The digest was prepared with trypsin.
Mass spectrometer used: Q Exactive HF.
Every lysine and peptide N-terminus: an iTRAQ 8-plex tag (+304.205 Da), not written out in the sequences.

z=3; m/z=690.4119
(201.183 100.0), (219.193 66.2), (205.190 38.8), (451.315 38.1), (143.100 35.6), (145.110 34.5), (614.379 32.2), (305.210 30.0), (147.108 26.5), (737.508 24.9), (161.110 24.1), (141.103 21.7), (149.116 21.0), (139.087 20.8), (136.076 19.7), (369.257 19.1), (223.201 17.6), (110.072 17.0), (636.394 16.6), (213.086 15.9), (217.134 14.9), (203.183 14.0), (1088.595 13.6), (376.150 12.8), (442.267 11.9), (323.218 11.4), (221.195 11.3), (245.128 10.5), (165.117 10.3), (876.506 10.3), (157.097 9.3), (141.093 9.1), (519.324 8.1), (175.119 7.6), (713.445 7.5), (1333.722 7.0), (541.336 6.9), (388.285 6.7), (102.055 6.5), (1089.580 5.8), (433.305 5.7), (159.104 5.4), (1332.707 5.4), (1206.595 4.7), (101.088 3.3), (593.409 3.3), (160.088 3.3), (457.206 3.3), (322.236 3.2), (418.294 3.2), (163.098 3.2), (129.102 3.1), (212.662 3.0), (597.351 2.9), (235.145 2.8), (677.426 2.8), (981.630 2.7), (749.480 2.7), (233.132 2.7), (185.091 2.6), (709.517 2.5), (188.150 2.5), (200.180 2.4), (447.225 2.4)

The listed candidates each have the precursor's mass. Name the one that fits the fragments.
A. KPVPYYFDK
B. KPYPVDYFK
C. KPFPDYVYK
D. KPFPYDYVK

KPFPDYVYK, option C. The matched b and y ions number 4 for A, 4 for B, 10 for C and 7 for D.

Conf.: very high
Annotated peaks:
451.315,y1
614.379,y2
713.445,y3
876.506,y4
1088.595,y6
1332.707,y8
737.508,b1
369.257,b1^2
981.630,b3
597.351,b5^2
433.305,y1-H2O
709.517,a1
376.150,int(PDY)
457.206,int(PFPD)
136.076,Imm-Y
305.210,whole tag
1333.722,y8 M+1